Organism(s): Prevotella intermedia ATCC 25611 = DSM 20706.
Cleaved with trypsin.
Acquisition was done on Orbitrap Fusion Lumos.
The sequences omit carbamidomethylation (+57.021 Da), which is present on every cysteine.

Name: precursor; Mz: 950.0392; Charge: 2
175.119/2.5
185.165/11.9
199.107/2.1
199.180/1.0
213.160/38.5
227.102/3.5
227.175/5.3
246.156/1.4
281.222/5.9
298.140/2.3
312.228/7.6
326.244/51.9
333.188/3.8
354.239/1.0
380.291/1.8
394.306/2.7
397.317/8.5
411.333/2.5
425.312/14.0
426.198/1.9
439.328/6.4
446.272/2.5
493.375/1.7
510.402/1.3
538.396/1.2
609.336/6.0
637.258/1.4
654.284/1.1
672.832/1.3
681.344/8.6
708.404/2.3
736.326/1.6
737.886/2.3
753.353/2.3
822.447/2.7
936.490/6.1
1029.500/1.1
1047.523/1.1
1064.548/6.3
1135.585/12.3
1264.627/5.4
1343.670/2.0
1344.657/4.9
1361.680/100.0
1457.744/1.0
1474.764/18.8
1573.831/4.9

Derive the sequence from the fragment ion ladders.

The 2+ precursor ion, m/z 950.0392, has neutral mass 1898.064 Da.

y series (read from the C-terminus; start 19.018, water plus a proton):
y1 175.119: +156.101 = R
y2 246.156: +71.037 = A
y3 333.188: +87.032 = S
y4 446.272: +113.084 = L/I
y5 609.336: +163.064 = Y
y6 708.404: +99.068 = V
y7 822.447: +114.043 = N
y8 936.490: +114.043 = N
y9 1064.548: +128.058 = Q
y10 1135.585: +71.037 = A
y11 1264.627: +129.042 = E
y12 1361.680: +97.053 = P
y13 1474.764: +113.084 = L/I
y14 1573.831: +99.067 = V
What remains between the final y ion and the whole peptide (MH+)? 325.24 = a gap, not read here

b series from the N-terminal end, starting value H+ (1.007):
b2 213.160: +212.153 = maybe L/I + V; order not shown
b3 326.244: +113.084 = L/I
b4 425.312: +99.068 = V
b5 538.396: +113.084 = L/I

Result: (212.153 Da)LVLPEAQNNVYLSAR, incomplete where a mass is shown. Any L could be I.

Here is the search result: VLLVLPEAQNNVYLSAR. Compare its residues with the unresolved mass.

The gap of 212.153 is VL, calculated 212.152.
Its calculated mass is 1898.063 Da, and the precursor gives 1898.064.

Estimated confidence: very high, 99%
Identified fragments: {"y1+": 175.12, "a2+": 185.17, "internal PE-CO": 199.11, "internal LL-CO": 199.18, "b2+": 213.16, "internal PE": 227.10, "internal LL": 227.18, "y2+": 246.16, "internal PEA": 298.14, "b3+": 326.24, "y3+": 333.19, "a4+": 397.32, "b4+": 425.31, "internal PEAQ": 426.20, "internal LLVL": 439.33, "y4+": 446.27, "a5+": 510.40, "b5+": 538.40, "y5+": 609.34, "internal PEAQNN": 654.28, "y12-NH3++": 672.83, "y12++": 681.34, "y6+": 708.40, "y13++": 737.89, "y7+": 822.45, "y8+": 936.49, "y9-NH3+": 1047.52, "y9+": 1064.55, "y10+": 1135.59, "y11+": 1264.63, "y12-H2O+": 1343.67, "y12-NH3+": 1344.66, "y12+": 1361.68, "y13-NH3+": 1457.74, "y13+": 1474.76, "y14+": 1573.83}